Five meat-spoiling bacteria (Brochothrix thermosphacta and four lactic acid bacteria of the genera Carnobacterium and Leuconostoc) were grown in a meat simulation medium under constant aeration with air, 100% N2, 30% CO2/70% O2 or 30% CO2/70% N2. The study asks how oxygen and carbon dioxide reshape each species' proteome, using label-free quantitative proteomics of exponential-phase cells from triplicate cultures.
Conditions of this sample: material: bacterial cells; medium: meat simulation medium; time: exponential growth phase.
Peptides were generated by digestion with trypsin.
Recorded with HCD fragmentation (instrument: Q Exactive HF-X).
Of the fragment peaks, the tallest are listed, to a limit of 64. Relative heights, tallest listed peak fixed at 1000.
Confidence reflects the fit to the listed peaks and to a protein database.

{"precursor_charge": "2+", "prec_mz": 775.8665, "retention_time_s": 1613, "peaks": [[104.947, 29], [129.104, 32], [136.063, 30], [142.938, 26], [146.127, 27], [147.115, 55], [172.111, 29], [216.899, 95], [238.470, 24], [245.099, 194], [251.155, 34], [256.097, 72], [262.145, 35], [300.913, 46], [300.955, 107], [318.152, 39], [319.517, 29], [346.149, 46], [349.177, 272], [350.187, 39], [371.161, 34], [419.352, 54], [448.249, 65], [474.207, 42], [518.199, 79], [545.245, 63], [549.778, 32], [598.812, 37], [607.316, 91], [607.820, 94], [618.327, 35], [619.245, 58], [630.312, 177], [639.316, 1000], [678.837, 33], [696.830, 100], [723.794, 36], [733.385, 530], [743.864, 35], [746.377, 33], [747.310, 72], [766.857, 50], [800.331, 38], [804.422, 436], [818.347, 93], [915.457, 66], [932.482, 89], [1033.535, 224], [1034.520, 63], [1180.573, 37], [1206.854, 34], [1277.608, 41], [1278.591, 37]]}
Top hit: ASDPM(ox)TQAPSTVSDK
Probability: 99%
Alternatives: none
Theoretical neutral mass: 1549.6930 Da | Precursor mass error: +16.4 ppm | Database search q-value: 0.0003 | Organism: Brochothrix thermosphacta
Explained peaks:
| m/z | ion |
|---|---|
| 129.104 | y1-H2O |
| 147.115 | y1 |
| 245.099 | internal PM(ox) |
| 256.097 | b3-H2O |
| 262.145 | y2 |
| 346.149 | internal PM(ox)T |
| 349.177 | y3 |
| 371.161 | b4 |
| 448.249 | y4 |
| 474.207 | internal PM(ox)TQ |
| 518.199 | b5 |
| 545.245 | internal PM(ox)TQA |
| 607.316 | y12-CH4SO 2+ |
| 607.820 | y12-CH4SO 2+ iso1 |
| 619.245 | b6 |
| 630.312 | y12-H2O 2+ |
| 639.316 | y12 2+ |
| 696.830 | y13 2+ |
| 733.385 | y7 |
| 743.864 | prec-CH4SO 2+ |
| 747.310 | b7 |
| 766.857 | prec-H2O 2+ |
| 800.331 | b8-H2O |
| 804.422 | y8 |
| 818.347 | b8 |
| 915.457 | y9-NH3 |
| 932.482 | y9 |
| 1033.535 | y10 |
| 1180.573 | y11 |